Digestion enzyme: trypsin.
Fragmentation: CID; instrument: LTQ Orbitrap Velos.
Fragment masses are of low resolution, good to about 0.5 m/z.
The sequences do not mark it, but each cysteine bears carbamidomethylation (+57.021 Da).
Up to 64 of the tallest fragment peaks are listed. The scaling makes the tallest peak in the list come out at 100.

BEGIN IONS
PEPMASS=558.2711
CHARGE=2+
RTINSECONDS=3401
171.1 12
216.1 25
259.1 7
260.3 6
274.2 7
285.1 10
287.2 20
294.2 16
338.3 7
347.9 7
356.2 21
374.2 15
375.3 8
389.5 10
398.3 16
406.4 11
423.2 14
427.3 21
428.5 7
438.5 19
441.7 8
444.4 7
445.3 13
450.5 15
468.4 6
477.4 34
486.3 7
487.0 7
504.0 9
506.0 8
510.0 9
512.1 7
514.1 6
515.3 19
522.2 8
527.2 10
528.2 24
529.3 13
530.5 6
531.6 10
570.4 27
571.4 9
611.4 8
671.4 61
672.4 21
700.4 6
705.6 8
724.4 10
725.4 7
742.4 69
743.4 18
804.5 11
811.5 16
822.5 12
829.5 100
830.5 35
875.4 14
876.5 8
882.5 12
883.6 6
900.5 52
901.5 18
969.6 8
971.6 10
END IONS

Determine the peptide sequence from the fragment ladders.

Neutral precursor mass: 1114.528 Da, from m/z 558.2711 at charge 2+.

In the y series, reading runs from the C-terminus and begins at water plus a proton (19.018):
y2 294.2: +275.2 = a gap consistent with C(+57.02) + D, or F + K/Q, or K/Q + M(+15.99)
y3 423.2: +129.0 = E
y4 570.4: +147.2 = F
y5 671.4: +101.0 = T
y6 742.4: +71.0 = A
y7 829.5: +87.1 = S
y8 900.5: +71.0 = A
y9 971.6: +71.1 = A
MH+ - last y ion: 143.9 = a gap consistent with G + S

We read the b series from the N-terminus, starting from a proton (1.007):
b? 216.1: +215.1 = a gap consistent with K/Q + S, or N + T
b? 287.2: +71.1 = A
b? 374.2: +87.0 = S
b? 445.3: +71.1 = A
b? 822.5: +377.2 = residues not identified by this step
b? 969.6: +147.1 = F
From the final b ion to the full peptide (MH+, water subtracted): 127.9 = K/Q

These singly charged ions give only part of the sequence: <gap 143.9>AASATFEF(K/Q).

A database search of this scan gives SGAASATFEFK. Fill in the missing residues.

143.9: SG, 144.053 by calculation
Its calculated mass is 1114.529 Da, and the precursor gives 1114.528.

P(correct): 0.99
Ion assignments:
y2: 294.2
y3: 423.2
y4: 570.4
y5: 671.4
y6: 742.4
y7: 829.5
y8: 900.5
y9: 971.6
y9^2+: 486.3
b3: 216.1
b4: 287.2
b5: 374.2
b6: 445.3
b9: 822.5
b10: 969.6
y6-18: 724.4
y9-18^2+: 477.4
b5-18: 356.2
b6-18: 427.3
b7-18: 528.2
a4: 259.1
y4 iso1: 571.4
y5 iso1: 672.4
y6 iso1: 743.4
y7 iso1: 830.5
y8 iso1: 901.5